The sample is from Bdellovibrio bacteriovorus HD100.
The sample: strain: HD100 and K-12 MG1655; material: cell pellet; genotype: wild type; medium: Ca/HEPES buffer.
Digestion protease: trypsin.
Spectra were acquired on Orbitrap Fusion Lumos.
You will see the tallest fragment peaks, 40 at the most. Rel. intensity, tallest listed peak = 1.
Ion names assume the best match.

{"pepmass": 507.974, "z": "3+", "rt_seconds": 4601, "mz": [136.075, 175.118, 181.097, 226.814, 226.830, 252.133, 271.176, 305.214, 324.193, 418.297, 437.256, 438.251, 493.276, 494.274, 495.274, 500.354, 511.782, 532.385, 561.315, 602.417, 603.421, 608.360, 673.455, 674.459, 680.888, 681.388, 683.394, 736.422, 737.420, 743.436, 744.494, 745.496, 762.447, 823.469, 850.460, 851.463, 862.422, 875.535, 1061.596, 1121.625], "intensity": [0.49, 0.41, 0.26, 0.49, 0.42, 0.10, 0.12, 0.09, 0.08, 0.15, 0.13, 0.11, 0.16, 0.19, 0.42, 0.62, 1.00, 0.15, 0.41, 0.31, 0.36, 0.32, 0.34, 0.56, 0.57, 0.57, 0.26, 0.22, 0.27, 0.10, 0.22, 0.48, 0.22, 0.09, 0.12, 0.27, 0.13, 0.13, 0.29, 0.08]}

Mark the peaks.
* 175.12 = y1
* 500.35 = y4
* 762.45 = y6
* 875.54 = y7
* 1061.60 = y9
* 324.19 = b3++
* 511.78 = b6++
* 1121.63 = b7
* 561.32 = b7++
* 271.18 = y2-NH3
* 494.27 = y8-NH3++
* 743.44 = b4-NH3
* 305.21 = cleaved tag

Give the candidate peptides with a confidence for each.
[+304.2071]-RGELFDVLIR (0.99)

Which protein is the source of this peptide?
histidine kinase (kdpD, Q6MLZ7), residues 326 to 335.